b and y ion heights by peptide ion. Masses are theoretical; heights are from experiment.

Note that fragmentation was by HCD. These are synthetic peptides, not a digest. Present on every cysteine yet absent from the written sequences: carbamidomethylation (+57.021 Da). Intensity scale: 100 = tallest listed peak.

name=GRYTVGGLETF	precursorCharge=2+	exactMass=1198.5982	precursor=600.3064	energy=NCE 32
| mz | Int. [%] | Ion |
| ---: | ---: | ---: |
| 166.086 | 48 | y1 |
| 267.134 | 51 | y2 |
| 346.180 | 4 | b7 2+ |
| 402.722 | 3 | b8 2+ |
| 478.241 | 7 | b4 |
| 517.767 | 5 | b10 2+ |
| 577.309 | 11 | b5 |
| 634.331 | 8 | b6 |
| 691.352 | 42 | b7 |
| 804.436 | 60 | b8 |
| 933.479 | 100 | b9 |
| 1034.526 | 15 | b10 |

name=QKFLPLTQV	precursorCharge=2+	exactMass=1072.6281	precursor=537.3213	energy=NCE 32
| mz | Int. [%] | Ion |
| ---: | ---: | ---: |
| 118.086 | 35 | y1 |
| 246.145 | 58 | y2 |
| 257.161 | 10 | b2 |
| 307.687 | 23 | b5 2+ |
| 347.193 | 59 | y3 |
| 404.229 | 46 | b3 |
| 414.753 | 7 | b7 2+ |
| 517.313 | 64 | b4 |
| 557.329 | 100 | y5 |
| 614.366 | 22 | b5 |
| 670.413 | 12 | y6 |
| 727.450 | 39 | b6 |
| 828.498 | 30 | b7 |
| 956.556 | 7 | b8 |

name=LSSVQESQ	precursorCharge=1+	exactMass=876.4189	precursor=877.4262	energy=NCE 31
| mz | Int. [%] | Ion |
| ---: | ---: | ---: |
| 147.076 | 63 | y1 |
| 201.123 | 15 | b2 |
| 234.108 | 100 | y2 |
| 288.155 | 33 | b3 |
| 363.151 | 31 | y3 |
| 387.224 | 40 | b4 |
| 491.210 | 90 | y4 |
| 515.282 | 45 | b5 |
| 644.325 | 22 | b6 |

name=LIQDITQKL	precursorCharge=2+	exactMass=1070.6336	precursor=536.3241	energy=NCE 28
| mz | Int. [%] | Ion |
| ---: | ---: | ---: |
| 132.102 | 3 | y1 |
| 227.175 | 35 | b2 |
| 260.197 | 17 | y2 |
| 355.234 | 8 | b3 |
| 388.255 | 6 | y3 |
| 423.240 | 15 | y7 2+ |
| 470.261 | 13 | b4 |
| 479.782 | 8 | y8 2+ |
| 489.303 | 23 | y4 |
| 583.345 | 4 | b5 |
| 602.387 | 10 | y5 |
| 684.393 | 3 | b6 |
| 717.414 | 34 | y6 |
| 812.451 | 2 | b7 |
| 845.473 | 100 | y7 |
| 940.546 | 1 | b8 |
| 958.557 | 12 | y8 |

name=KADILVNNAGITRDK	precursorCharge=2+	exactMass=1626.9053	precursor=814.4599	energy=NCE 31
| mz | Int. [%] | Ion |
| ---: | ---: | ---: |
| 200.139 | 8 | b2 |
| 315.166 | 42 | b3 |
| 428.250 | 42 | b4 |
| 519.289 | 17 | y4 |
| 541.334 | 33 | b5 |
| 640.403 | 25 | b6 |
| 657.380 | 8 | y12 2+ |
| 683.894 | 17 | b13 2+ |
| 689.394 | 25 | y6 |
| 714.894 | 25 | y13 2+ |
| 741.407 | 50 | b14 2+ |
| 750.412 | 83 | y14 2+ |
| 760.431 | 25 | y7 |
| 874.474 | 33 | y8 |
| 988.517 | 100 | y9 |
| 1087.585 | 100 | y10 |
| 1200.670 | 67 | y11 |
| 1313.754 | 25 | y12 |
| 1428.781 | 17 | y13 |
| 1499.818 | 17 | y14 |

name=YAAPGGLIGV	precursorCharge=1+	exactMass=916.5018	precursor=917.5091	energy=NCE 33
| mz | Int. [%] | Ion |
| ---: | ---: | ---: |
| 175.108 | 2 | y2 |
| 235.108 | 23 | b2 |
| 288.192 | 10 | y3 |
| 306.145 | 12 | b3 |
| 401.276 | 4 | y4 |
| 403.198 | 2 | b4 |
| 458.297 | 1 | y5 |
| 515.319 | 1 | y6 |
| 517.241 | 18 | b6 |
| 612.372 | 100 | y7 |
| 630.325 | 44 | b7 |
| 683.409 | 19 | y8 |
| 743.409 | 8 | b8 |
| 800.430 | 3 | b9 |

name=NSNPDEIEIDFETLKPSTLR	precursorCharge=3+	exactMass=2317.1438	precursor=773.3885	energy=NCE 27
| mz | Int. [%] | Ion |
| ---: | ---: | ---: |
| 175.119 | 2 | y1 |
| 202.082 | 36 | b2 |
| 316.125 | 10 | b3 |
| 458.285 | 1 | y8 2+ |
| 573.336 | 22 | y5 |
| 596.340 | 4 | y10 2+ |
| 653.854 | 5 | y11 2+ |
| 701.430 | 7 | y6 |
| 710.396 | 9 | y12 2+ |
| 774.917 | 23 | y13 2+ |
| 814.515 | 2 | y7 |
| 831.459 | 18 | y14 2+ |
| 895.980 | 11 | y15 2+ |
| 915.562 | 4 | y8 |
| 953.494 | 12 | y16 2+ |
| 1002.020 | 100 | y17 2+ |
| 1044.605 | 3 | y9 |
| 1059.042 | 13 | y18 2+ |
| 1102.558 | 3 | y19 2+ |
| 1191.673 | 4 | y10 |
| 1306.700 | 5 | y11 |
| 1419.784 | 3 | y12 |
| 1548.827 | 2 | y13 |

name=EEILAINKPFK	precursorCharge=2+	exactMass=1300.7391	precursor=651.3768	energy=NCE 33
| mz | Int. [%] | Ion |
| ---: | ---: | ---: |
| 147.113 | 9 | y1 |
| 259.092 | 100 | b2 |
| 294.181 | 6 | y2 |
| 372.177 | 35 | b3 |
| 373.732 | 2 | y6 2+ |
| 391.234 | 41 | y3 |
| 409.250 | 9 | y7 2+ |
| 465.792 | 12 | y8 2+ |
| 485.261 | 6 | b4 |
| 519.329 | 11 | y4 |
| 522.334 | 12 | y9 2+ |
| 556.298 | 6 | b5 |
| 586.856 | 2 | y10 2+ |
| 633.372 | 24 | y5 |
| 746.456 | 33 | y6 |
| 817.493 | 67 | y7 |
| 930.577 | 41 | y8 |
| 1043.661 | 11 | y9 |

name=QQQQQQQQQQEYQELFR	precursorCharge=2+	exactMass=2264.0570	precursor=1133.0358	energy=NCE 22
| mz | Int. [%] | Ion |
| ---: | ---: | ---: |
| 175.119 | 92 | y1 |
| 257.124 | 33 | b2 |
| 322.187 | 83 | y2 |
| 385.183 | 42 | b3 |
| 435.271 | 75 | y3 |
| 513.242 | 33 | b4 |
| 564.314 | 67 | y4 |
| 641.300 | 50 | b5 |
| 692.373 | 83 | y5 |
| 769.359 | 33 | b6 |
| 855.436 | 100 | y6 |
| 876.919 | 8 | y13 2+ |
| 897.417 | 42 | b7 |
| 940.948 | 25 | y14 2+ |
| 984.479 | 83 | y7 |
| 1004.977 | 58 | y15 2+ |
| 1025.476 | 25 | b8 |
| 1069.006 | 8 | y16 2+ |
| 1112.537 | 75 | y8 |
| 1153.534 | 17 | b9 |
| 1240.596 | 83 | y9 |
| 1281.593 | 17 | b10 |
| 1368.654 | 75 | y10 |
| 1410.636 | 17 | b11 |
| 1496.713 | 83 | y11 |
| 1573.699 | 17 | b12 |
| 1624.771 | 50 | y12 |
| 1701.758 | 8 | b13 |
| 1752.830 | 33 | y13 |
| 1830.800 | 8 | b14 |
| 1880.889 | 17 | y14 |

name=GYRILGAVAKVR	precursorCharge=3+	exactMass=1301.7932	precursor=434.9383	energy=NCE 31
| mz | Int. [%] | Ion |
| ---: | ---: | ---: |
| 175.119 | 17 | y1 |
| 201.645 | 3 | y3 2+ |
| 237.163 | 15 | y4 2+ |
| 274.187 | 17 | y2 |
| 286.698 | 14 | y5 2+ |
| 322.216 | 4 | y6 2+ |
| 350.727 | 4 | y7 2+ |
| 366.214 | 5 | b7 2+ |
| 377.193 | 8 | b3 |
| 402.282 | 35 | y3 |
| 407.269 | 1 | y8 2+ |
| 473.319 | 100 | y4 |
| 490.277 | 8 | b4 |
| 541.861 | 4 | y10 2+ |
| 572.388 | 20 | y5 |
| 603.361 | 5 | b5 |
| 643.425 | 4 | y6 |
| 660.383 | 18 | b6 |
| 700.446 | 13 | y7 |
| 731.420 | 58 | b7 |
| 830.488 | 10 | b8 |
| 901.525 | 3 | b9 |

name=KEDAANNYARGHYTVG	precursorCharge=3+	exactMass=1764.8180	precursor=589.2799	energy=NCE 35
| mz | Int. [%] | Ion |
| ---: | ---: | ---: |
| 175.108 | 47 | y2 |
| 258.145 | 10 | b2 |
| 276.155 | 9 | y3 |
| 372.170 | 2 | b7 2+ |
| 373.172 | 10 | b3 |
| 439.219 | 1 | y4 |
| 444.209 | 6 | b4 |
| 515.246 | 7 | b5 |
| 567.270 | 3 | b10 2+ |
| 595.781 | 7 | b11 2+ |
| 626.297 | 1 | y11 2+ |
| 629.289 | 3 | b6 |
| 633.299 | 3 | y6 |
| 664.311 | 100 | b12 2+ |
| 697.334 | 1 | y13 2+ |
| 743.332 | 5 | b7 |
| 745.842 | 19 | b13 2+ |
| 754.847 | 3 | y14 2+ |
| 789.400 | 3 | y7 |
| 796.366 | 10 | b14 2+ |
| 819.369 | 3 | y15 2+ |
| 860.437 | 5 | y8 |
| 1023.501 | 2 | y9 |

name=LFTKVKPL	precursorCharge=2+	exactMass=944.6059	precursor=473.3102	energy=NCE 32
| mz | Int. [%] | Ion |
| ---: | ---: | ---: |
| 229.155 | 100 | y2 |
| 261.160 | 36 | b2 |
| 292.710 | 4 | y5 2+ |
| 343.234 | 25 | y6 2+ |
| 357.250 | 30 | y3 |
| 362.207 | 9 | b3 |
| 407.763 | 17 | b7 2+ |
| 416.768 | 61 | y7 2+ |
| 456.318 | 17 | y4 |
| 490.302 | 7 | b4 |
| 584.413 | 26 | y5 |
| 589.371 | 22 | b5 |
| 685.461 | 63 | y6 |
| 717.466 | 4 | b6 |
| 814.519 | 11 | b7 |
| 832.529 | 21 | y7 |

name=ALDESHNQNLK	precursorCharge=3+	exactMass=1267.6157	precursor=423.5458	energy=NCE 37
| mz | Int. [%] | Ion |
| ---: | ---: | ---: |
| 147.113 | 100 | y1 |
| 185.128 | 36 | b2 |
| 260.197 | 35 | y2 |
| 300.155 | 3 | b3 |
| 374.240 | 28 | y3 |
| 377.204 | 49 | y6 2+ |
| 420.720 | 37 | y7 2+ |
| 502.298 | 20 | y4 |
| 542.755 | 21 | y9 2+ |
| 616.341 | 79 | y5 |
| 753.400 | 26 | y6 |
| 840.432 | 28 | y7 |
| 895.390 | 1 | b8 |
| 969.475 | 4 | y8 |
| 1084.502 | 3 | y9 |